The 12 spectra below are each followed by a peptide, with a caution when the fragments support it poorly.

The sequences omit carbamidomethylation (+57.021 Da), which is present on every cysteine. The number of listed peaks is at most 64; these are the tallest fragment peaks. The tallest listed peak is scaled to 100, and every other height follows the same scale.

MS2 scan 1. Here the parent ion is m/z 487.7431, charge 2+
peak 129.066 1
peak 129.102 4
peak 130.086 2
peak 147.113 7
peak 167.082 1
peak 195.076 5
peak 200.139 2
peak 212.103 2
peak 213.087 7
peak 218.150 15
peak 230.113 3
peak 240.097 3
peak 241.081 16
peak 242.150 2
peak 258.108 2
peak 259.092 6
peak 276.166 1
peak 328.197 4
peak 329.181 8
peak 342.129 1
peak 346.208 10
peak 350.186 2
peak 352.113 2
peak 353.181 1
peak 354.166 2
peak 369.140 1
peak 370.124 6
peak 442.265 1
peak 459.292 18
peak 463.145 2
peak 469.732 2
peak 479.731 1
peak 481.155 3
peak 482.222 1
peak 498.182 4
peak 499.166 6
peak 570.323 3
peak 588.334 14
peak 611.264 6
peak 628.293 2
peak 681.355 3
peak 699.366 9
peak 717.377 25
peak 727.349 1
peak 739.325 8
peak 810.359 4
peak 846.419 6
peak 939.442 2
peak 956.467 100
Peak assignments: y6 717.377; y4 459.292; b2-NH3 241.081; y2 218.150; y5 588.334; y3 346.208; y6-H2O 699.366; b6-H2O 739.325; y3-NH3 329.181; y1 147.113; b3-NH3 370.124; b5-H2O 611.264; y7 846.419; b4-NH3 499.166; int EE 259.092; b7-H2O 810.359; y1-H2O 129.102; b4-H2O 498.182; y3-H2O 328.197; b2-H2O 240.097; y5-H2O 570.323; a2 230.113; y1-NH3 130.086; b2 258.108; y2-H2O 200.139; y6-H2O++ 350.186; int LQ 242.150; b3-H2O 369.140; y4-NH3 442.265
Ranked matches:
1. QEEELQAK - high, 99%
Species: Homo sapiens

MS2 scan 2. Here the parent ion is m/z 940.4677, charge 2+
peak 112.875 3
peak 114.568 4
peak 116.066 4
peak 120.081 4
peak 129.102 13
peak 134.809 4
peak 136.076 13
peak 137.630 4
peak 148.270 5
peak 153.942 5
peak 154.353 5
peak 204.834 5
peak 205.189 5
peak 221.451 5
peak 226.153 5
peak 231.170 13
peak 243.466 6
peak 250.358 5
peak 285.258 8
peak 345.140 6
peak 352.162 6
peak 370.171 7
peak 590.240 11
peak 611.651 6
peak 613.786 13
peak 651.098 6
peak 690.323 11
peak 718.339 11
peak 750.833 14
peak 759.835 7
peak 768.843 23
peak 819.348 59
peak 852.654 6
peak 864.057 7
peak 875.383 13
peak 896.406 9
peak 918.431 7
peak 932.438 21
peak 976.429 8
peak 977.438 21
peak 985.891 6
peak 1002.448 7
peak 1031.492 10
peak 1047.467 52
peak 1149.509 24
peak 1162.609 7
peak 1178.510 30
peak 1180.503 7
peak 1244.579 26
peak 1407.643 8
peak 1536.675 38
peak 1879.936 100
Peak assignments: parent 1879.936; b15 1536.675; b13 1244.579; b15++ 768.843; immonium Y 136.076; y2 231.170; b13-H2O++ 613.786; b6 590.240; b7 718.339; b14 1407.643; y11 1162.609; b15-H2O++ 759.835; b4-H2O 370.171; int TQD 345.140
Ranked matches:
1. ASTQDSKPPGTSSYEIVI - fairly high, 90%
Species: Homo sapiens

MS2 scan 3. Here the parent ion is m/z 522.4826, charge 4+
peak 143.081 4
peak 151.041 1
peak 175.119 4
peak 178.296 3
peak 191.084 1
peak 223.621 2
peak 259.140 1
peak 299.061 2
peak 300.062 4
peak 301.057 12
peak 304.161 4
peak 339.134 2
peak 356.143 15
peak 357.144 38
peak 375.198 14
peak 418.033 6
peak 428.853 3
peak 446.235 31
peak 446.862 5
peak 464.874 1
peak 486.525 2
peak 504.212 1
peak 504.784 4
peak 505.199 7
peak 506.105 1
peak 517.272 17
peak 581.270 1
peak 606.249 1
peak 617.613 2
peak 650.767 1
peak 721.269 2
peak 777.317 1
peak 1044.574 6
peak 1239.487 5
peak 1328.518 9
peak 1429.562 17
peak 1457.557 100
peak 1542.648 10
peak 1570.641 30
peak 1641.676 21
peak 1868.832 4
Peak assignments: y4 446.235; b13 1570.641; b14 1641.676; y5 517.272; a13 1542.648; y1 175.119; y4++ 223.621; y5++ 259.140; b13-NH3++ 777.317
Ranked matches:
1. ACAKYHM[+15.9949]EM[+15.9949]NSKSAPSSR - low, 60%

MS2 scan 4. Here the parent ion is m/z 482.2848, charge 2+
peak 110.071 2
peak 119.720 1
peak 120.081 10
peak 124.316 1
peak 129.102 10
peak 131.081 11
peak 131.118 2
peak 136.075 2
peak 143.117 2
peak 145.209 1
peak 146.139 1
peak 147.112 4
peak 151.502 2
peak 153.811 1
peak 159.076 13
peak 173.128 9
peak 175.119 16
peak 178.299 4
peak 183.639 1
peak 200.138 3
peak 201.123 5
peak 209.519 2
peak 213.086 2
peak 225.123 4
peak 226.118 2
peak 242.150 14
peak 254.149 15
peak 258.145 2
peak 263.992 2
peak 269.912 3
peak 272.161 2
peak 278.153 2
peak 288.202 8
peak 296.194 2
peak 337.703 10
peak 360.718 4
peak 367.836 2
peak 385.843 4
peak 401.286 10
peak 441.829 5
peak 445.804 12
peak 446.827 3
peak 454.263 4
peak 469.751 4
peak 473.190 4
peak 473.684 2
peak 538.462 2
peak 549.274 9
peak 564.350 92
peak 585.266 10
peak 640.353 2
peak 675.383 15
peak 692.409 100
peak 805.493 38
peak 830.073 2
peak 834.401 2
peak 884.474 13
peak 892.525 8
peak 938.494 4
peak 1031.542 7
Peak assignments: y5 692.409; y4 564.350; y6 805.493; y1 175.119; y5-NH3 675.383; b3-H2O 254.149; int LQ 242.150; b2 159.076; a2 131.081; y3 401.286; int SL-CO 173.128; y7 892.525; y2 288.202; int SL 201.123; b3 272.161; immonium Y 136.075
Ranked matches:
1. ASLQYLLR - high, 99%
Species: Homo sapiens

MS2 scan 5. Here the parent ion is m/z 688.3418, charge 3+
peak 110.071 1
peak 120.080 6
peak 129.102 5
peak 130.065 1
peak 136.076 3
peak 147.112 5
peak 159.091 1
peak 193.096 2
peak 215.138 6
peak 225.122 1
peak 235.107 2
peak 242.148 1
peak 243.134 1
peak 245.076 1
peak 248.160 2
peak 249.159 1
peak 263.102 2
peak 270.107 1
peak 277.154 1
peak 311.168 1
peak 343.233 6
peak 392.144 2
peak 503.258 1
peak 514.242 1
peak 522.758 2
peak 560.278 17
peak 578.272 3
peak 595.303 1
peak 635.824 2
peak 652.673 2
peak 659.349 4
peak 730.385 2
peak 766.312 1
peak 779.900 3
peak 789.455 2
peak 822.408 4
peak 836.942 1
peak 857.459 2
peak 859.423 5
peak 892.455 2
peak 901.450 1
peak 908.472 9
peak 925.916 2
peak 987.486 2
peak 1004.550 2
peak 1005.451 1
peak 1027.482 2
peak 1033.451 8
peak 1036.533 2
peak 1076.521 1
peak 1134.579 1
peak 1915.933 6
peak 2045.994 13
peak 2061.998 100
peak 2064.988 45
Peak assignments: y8 908.472; y16 1915.933; immonium F 120.080; y3-H2O 343.233; y1-H2O 129.102; y1 147.112; y13++ 779.900; b9++ 578.272; y9 1036.533; b8 1027.482; b2 263.102; y2 248.160; a2 235.107; b3 392.144; immonium H 110.071; b8++ 514.242
Ranked matches:
1. FDELKEQHQTMDISLTK - high, 99%
Species: Homo sapiens

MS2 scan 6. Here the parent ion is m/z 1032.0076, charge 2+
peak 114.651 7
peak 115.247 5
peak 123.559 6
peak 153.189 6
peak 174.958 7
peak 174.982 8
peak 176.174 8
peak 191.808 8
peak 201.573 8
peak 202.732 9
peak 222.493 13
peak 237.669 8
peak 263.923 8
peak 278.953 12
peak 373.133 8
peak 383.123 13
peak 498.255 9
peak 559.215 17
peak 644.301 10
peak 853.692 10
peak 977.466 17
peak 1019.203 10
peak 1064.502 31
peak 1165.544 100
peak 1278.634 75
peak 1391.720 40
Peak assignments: b10 1165.544; b9 1064.502; b8 977.466
Ranked matches:
1. ECGKAFRQSTHLAHHQR - low, 60%

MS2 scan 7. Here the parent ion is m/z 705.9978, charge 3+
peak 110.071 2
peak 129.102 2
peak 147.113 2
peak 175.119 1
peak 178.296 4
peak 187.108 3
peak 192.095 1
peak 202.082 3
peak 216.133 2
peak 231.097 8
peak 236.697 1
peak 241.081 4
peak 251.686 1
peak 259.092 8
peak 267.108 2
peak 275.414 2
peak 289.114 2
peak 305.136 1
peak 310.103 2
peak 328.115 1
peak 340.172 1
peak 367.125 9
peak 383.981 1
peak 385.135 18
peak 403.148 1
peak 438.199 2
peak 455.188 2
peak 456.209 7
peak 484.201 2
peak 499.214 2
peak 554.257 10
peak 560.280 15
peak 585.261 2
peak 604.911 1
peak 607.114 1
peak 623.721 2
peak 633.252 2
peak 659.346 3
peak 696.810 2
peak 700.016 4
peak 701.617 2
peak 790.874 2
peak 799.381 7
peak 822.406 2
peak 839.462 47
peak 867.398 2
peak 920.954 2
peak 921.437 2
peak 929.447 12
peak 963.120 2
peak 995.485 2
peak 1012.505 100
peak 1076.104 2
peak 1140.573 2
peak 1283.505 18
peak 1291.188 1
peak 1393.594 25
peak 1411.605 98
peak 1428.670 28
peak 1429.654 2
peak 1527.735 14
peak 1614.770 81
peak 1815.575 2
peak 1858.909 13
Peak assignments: y9 1012.505; y15 1614.770; y13 1428.670; b4-H2O 385.135; y14 1527.735; y18++ 929.447; b2 259.092; a2 231.097; y15-NH3++ 799.381; b2-H2O 241.081; int SN 202.082; int VS 187.108; immonium H 110.071; y1-H2O 129.102; int SNS 289.114; b5-H2O 484.201; y9-NH3 995.485; y10 1140.573; y1 147.113; b3-H2O 328.115; b4 403.148
Ranked matches:
1. EESGVSVSNSQPTNESHSIK - fairly high, 90%
Species: Homo sapiens

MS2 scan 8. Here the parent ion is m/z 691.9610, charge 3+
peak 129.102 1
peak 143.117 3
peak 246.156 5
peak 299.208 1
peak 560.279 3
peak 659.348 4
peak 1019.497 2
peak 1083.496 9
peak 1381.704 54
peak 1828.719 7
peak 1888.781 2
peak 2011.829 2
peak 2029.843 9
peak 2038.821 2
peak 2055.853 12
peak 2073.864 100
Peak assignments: parent 2073.864; b16 1828.719; y2 246.156
Ranked matches:
1. M[+15.9949]SGEIAM[+15.9949]CEPEFGNDKAR - low, 60%

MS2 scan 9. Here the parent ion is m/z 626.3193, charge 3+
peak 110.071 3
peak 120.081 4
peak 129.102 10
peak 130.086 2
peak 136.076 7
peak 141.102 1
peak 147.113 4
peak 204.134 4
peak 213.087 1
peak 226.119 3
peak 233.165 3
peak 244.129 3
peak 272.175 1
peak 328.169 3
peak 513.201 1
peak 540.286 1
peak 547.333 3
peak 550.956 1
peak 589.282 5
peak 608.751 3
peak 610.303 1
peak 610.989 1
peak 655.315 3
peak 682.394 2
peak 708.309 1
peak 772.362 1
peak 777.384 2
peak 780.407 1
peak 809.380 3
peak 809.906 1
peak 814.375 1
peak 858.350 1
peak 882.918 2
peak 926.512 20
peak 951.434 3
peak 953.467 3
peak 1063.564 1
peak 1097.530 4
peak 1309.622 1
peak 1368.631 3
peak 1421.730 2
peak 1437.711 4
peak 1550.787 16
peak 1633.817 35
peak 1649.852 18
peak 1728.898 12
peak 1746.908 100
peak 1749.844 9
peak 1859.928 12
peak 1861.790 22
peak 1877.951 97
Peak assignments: y14 1633.817; y8 926.512; y1-H2O 129.102; y2 204.134; immonium F 120.081; y1 147.113; immonium H 110.071; b2 244.129; b2-H2O 226.119; b8 951.434; y12 1421.730; y6 682.394; y1-NH3 130.086; b7 814.375; int PFFFA 610.303; int PDINMH 708.309; y9 1063.564
Ranked matches:
1. KDPDINMHPFFFALGK - fairly high, 90%
Species: Homo sapiens

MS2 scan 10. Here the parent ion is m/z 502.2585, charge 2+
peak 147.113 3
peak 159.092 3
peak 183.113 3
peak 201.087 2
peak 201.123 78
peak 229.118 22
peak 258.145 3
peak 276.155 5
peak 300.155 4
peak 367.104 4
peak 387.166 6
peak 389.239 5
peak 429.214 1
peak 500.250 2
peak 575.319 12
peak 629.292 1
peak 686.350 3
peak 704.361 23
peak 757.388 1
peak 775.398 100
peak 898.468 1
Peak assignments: y6 775.398; a2 201.123; y5 704.361; b2 229.118; y4 575.319; int AEW 387.166; y3 389.239; y2 276.155; b3 300.155; y2-H2O 258.145; y5-H2O 686.350; immonium W 159.092; y1 147.113; int LAEW 500.250; int AE 201.087; y6-H2O 757.388; int EWL 429.214
Ranked matches:
1. DLAEWLEK - high, 99%
Species: Homo sapiens

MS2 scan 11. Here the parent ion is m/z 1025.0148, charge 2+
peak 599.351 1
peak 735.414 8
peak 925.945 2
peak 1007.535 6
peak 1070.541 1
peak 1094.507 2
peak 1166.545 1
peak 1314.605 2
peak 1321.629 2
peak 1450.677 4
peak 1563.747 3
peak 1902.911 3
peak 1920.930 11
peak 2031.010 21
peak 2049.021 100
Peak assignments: parent 2049.021; y17 1920.930; y6 735.414; y12 1450.677; b17 1902.911; y13 1563.747; y9 1094.507; y11 1321.629; b12 1314.605; b6 599.351; b10 1070.541
Ranked matches:
1. KAGTQIENIDEDFRDGLK - fairly high, 90%
Species: Homo sapiens

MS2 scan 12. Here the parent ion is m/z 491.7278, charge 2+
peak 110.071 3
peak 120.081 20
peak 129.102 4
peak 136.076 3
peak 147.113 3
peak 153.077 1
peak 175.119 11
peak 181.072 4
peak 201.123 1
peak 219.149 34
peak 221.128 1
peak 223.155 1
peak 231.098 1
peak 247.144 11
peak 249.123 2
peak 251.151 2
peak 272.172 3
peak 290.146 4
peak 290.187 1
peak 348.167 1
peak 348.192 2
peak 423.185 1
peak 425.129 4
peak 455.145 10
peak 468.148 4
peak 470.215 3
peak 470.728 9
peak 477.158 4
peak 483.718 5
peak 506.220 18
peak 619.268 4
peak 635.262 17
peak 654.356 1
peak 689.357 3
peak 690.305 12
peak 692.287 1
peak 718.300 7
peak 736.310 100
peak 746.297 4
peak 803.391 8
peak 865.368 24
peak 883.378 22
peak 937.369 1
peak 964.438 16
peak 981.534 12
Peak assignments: y6 736.310; a2 219.149; y7-H2O 865.368; y7 883.378; immonium F 120.081; y4 506.220; y5 635.262; y1 175.119; b2 247.144; y6-H2O 718.300; y2 290.146; b3 348.192; int FT 249.123; int FT-CO 221.128; int TE 231.098
Ranked matches:
1. VFTESEDR - high, 99%
Species: Homo sapiens

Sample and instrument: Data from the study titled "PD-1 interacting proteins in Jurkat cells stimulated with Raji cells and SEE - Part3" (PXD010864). Material from Homo sapiens was analysed. Affinity purification-mass spectrometry of Twin-Strep-tagged PD-1 expressed in Jurkat T cells to define the PD-1 interactome after contact with Raji B cells, with or without PD-L1 and the superantigen SEE. Cells were lysed before or 2 and 5 min after contact, with untagged PD-1 Jurkat cells as specificity controls, in three biological replicates. The runs here are peak lists from data-dependent runs used for spectral library building. Proteins were proteolysed with trypsin. Data acquired on Orbitrap Fusion Lumos. Fragment peaks have been charge-reduced to 1+ wherever their charge could be determined.